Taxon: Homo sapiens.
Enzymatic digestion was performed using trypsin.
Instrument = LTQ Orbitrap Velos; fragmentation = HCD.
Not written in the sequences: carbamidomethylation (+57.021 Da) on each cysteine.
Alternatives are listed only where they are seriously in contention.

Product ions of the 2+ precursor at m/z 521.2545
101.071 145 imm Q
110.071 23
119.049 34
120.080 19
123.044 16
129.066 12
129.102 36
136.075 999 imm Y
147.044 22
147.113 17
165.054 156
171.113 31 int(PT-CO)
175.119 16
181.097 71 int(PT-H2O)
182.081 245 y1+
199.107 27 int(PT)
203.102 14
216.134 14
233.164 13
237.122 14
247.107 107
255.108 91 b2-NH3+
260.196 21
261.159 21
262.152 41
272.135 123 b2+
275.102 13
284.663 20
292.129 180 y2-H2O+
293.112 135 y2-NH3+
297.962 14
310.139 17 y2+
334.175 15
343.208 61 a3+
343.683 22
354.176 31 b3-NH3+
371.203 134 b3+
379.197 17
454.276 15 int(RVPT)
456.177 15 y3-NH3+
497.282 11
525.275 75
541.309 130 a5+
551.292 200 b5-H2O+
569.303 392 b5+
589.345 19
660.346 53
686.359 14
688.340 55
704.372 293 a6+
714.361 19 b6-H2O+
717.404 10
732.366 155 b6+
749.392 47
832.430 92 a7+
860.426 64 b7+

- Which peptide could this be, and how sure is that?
  DRVPTYQY
Est. probability: 99%
Other contenders: none in contention

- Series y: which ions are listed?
  y1 and y2.

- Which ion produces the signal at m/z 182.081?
  m/z 182.081 = y1+; the last residue (Y), charge 1+.